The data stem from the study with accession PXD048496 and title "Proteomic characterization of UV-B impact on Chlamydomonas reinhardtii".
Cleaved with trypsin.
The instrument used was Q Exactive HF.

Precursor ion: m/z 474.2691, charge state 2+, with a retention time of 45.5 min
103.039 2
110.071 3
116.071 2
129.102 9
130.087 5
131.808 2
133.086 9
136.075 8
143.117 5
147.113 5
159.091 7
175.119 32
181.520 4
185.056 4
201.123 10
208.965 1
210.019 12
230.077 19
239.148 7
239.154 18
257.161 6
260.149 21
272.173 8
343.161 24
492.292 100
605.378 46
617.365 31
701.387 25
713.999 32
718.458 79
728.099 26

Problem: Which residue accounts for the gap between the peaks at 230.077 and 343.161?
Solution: The gap equals 113.084 and corresponds to leucine or isoleucine (L/I), which has a residue mass of 113.084.

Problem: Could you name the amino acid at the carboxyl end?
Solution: Residue: arginine (R).

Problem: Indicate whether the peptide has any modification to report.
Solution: No modification to report.

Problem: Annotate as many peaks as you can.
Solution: 175.12 is y1, 230.08 is b2, 257.16 is y2-NH3, 343.16 is b3, 492.29 is y4, 605.38 is y5, 718.46 is y6

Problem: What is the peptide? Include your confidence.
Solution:
1. NDLLFAVR (0.95)

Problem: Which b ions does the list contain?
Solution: b2 and b3.